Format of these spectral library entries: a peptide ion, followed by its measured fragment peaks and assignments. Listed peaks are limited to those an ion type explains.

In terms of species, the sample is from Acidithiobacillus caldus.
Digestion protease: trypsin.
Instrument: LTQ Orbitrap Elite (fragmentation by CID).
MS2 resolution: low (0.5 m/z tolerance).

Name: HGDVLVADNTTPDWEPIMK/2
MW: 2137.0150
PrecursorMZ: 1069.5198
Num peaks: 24
409.2 20 b4
488.3 58 y4
522.2 32 b5
621.3 54 b6
692.4 25 b7
803.4 53 y6
807.4 52 b8
1015.5 100 y8
1016.5 17 y8 13C
1022.5 21 b10
1105.5 29 b11-H2O
1116.6 31 y9
1123.5 48 b11
1217.6 21 y10
1331.6 56 y11
1335.6 43 b13
1446.7 33 y12
1517.7 96 y13
1518.7 16 y13 13C
1521.7 17 b14
1616.8 32 y14
1650.7 69 b15
1651.8 18 b15 13C
1729.8 27 y15
Posterior probability: 99%

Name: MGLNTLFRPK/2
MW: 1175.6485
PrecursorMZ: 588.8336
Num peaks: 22
244.1 13 y2
302.1 7 b3
400.3 17 y3
438.4 11 y7^2+
467.3 39 b8^2+
494.7 21 y8^2+
499.3 7 b5-H2O
500.2 7 b5-NH3
515.8 7 b9^2+
523.3 15 y9^2+
547.3 60 y4
548.3 15 y4 13C
580.1 100 parent-H2O^2+
612.3 10 b6-H2O
660.4 29 y5
661.4 10 y5 13C
761.5 28 y6
762.5 10 y6 13C
875.5 16 y7
876.6 7 y7 13C
933.5 46 b8
934.5 18 b8 13C
Posterior probability: 99%

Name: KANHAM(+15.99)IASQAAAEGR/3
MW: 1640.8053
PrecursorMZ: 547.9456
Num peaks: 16
361.2 20 y3
391.7 17 b7^2+
395.3 17 y8^2+
418.3 17 b8-H2O^2+
427.4 72 b8^2+
432.2 36 y4
471.0 28 b9^2+
503.3 79 y5
535.0 66 b10^2+
570.6 100 b11^2+
574.3 58 y6
606.0 49 b12^2+
641.6 18 b13^2+
702.4 15 y7
706.2 16 b14^2+
789.4 31 y8
Posterior probability: 98%